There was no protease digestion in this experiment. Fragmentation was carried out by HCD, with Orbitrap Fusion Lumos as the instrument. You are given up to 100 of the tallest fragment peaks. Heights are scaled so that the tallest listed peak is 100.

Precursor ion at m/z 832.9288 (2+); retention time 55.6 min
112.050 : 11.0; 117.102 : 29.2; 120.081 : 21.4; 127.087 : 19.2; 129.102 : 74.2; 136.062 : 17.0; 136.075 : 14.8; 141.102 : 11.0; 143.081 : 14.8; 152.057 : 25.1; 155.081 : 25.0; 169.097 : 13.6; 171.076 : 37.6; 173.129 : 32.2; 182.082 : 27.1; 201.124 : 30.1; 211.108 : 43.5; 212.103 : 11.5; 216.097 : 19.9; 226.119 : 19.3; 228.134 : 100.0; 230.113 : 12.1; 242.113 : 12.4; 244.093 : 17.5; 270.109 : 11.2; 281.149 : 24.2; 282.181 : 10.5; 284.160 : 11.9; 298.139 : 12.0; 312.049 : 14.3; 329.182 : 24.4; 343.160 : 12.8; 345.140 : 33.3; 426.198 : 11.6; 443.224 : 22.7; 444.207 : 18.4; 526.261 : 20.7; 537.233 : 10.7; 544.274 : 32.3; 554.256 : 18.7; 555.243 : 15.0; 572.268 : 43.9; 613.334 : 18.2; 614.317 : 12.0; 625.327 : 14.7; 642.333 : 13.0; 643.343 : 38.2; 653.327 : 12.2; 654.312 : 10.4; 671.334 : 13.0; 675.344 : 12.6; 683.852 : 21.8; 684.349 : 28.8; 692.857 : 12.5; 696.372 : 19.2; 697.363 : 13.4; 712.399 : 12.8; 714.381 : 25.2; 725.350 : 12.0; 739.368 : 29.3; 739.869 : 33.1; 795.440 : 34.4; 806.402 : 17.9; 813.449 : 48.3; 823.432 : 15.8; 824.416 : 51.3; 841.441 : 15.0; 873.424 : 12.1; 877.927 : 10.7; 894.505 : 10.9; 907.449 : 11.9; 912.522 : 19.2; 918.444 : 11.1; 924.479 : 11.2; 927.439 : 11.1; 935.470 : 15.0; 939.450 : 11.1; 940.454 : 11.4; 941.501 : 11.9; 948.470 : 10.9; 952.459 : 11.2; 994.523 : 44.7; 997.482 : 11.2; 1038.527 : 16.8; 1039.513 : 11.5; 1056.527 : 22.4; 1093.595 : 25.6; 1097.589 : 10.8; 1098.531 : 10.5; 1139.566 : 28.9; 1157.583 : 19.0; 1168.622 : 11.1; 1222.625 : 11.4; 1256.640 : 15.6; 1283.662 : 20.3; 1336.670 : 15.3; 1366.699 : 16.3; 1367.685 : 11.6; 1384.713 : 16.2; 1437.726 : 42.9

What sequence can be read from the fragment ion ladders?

Precursor: m/z 832.9288; charge: 2+; neutral mass: 1663.843 Da.

Take water plus a proton (19.018) as the start and read the y series from the C-terminus:
y1 182.082: +163.064 = Y
y2 281.149: +99.067 = V
y 824.416: +543.267 = an unassigned stretch
y 994.523: +170.107 = perhaps A + V, or G + L/I (order unknown)
y 1093.595: +99.072 = V
y 1222.625: +129.030 = E
y 1336.670: +114.045 = N
y 1437.726: +101.056 = T
MH+ minus the last y ion: 227.12 = perhaps A + R, or L/I + N, or Q + V (order unknown)

b ladder, starting at 1.007 for a proton, read from the N-terminus:
b2 228.134: +227.127 = perhaps A + R, or L/I + N, or Q + V (order unknown)
b3 329.182: +101.048 = T
b4 443.224: +114.042 = N
b5 572.268: +129.044 = E
b6 671.334: +99.066 = V
b8 841.441: +170.107 = perhaps A + V, or G + L/I (order unknown)
b10 1097.589: +256.148 = perhaps K + Q (order unknown)
b11 1168.622: +71.033 = A
b12 1283.662: +115.040 = D
b13 1384.713: +101.051 = T
From: last b ion; to: whole peptide (MH+ - H2O); difference: 262.13 = perhaps V + Y (order unknown)

These singly charged ions give only part of the sequence: <gap 227.127>TNEV<gap 170.107><gap 256.148>ADTVY.

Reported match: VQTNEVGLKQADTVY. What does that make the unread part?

- VQ: calculated 227.127, observed 227.127
- GL: calculated 170.106, observed 170.107
- KQ: calculated 256.154, observed 256.148
Whole peptide: calculated 1663.842 Da, measured 1663.843.

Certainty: 0.99
Peak assignments: y1 at 182.082, y2 at 281.149, y7 at 824.416, y9 at 994.523, y10 at 1093.595, y11 at 1222.625, y12 at 1336.670, y13 at 1437.726, b2 at 228.134, b3 at 329.182, b4 at 443.224, b5 at 572.268, b6 at 671.334, b8 at 841.441, b10 at 1097.589, b11 at 1168.622, b12 at 1283.662, b12^2+ at 642.333, b13 at 1384.713, b13^2+ at 692.857, y7-18 at 806.402, b2-17 at 211.108, b4-17 at 426.198, b5-18 at 554.256, b5-17 at 555.243, b6-18 at 653.327, b6-17 at 654.312, b8-18 at 823.432, b13-18 at 1366.699, b13-17 at 1367.685, b13-18^2+ at 683.852, b13-17^2+ at 684.349, a5 at 544.274, a6 at 643.343, a8 at 813.449, internal-NEV at 343.160, internal-TNE at 345.140, internal-TNEV at 444.207, imm Y at 136.075